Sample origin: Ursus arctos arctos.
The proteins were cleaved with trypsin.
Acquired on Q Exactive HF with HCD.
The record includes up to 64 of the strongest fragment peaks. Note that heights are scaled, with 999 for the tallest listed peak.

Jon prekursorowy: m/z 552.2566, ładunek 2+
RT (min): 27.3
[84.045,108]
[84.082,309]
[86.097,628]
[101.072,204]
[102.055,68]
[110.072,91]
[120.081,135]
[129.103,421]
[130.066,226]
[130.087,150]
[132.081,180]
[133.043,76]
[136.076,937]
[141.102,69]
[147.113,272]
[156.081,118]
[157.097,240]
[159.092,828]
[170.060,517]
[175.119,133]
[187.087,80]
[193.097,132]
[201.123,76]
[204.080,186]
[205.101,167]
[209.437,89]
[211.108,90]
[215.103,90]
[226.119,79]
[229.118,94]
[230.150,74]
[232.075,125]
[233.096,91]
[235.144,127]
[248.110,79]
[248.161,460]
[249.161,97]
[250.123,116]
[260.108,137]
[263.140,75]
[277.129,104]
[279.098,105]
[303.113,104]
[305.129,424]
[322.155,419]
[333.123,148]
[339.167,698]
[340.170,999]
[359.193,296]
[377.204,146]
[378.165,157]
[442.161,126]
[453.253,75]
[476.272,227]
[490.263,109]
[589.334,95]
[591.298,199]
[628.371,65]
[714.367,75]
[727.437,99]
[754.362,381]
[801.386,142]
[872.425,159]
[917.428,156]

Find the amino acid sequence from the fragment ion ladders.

The precursor at m/z 552.2566 with charge 2+ has a neutral mass of 1102.499 Da.

y series read C-terminus first; origin at water plus a proton (19.018):
y1 147.113: +128.095 = K
y2 248.161: +101.048 = T
y3 377.204: +129.043 = E
y4 476.272: +99.068 = V
y5 591.298: +115.026 = D
y6 754.362: +163.064 = Y
y7 917.428: +163.066 = Y
From the last y ion to the intact peptide (MH+): 186.08 = W

The peptide that matches is WYYDVETK, with a calculated mass of 1102.497 Da.

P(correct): 0.99
Ions assigned: imm. E-18 = 84.05, imm. K-17 = 84.08, imm. E = 102.06, y1-18 = 129.10, y1-17 = 130.09, imm. Y = 136.08, y1 = 147.11, imm. W = 159.09, y2-18 = 230.15, y2 = 248.16, a2 = 322.16, y3-18 = 359.19, y3 = 377.20, internal YDV = 378.17, internal YYD = 442.16, y4 = 476.27, y5 = 591.30, y6 = 754.36, y7 = 917.43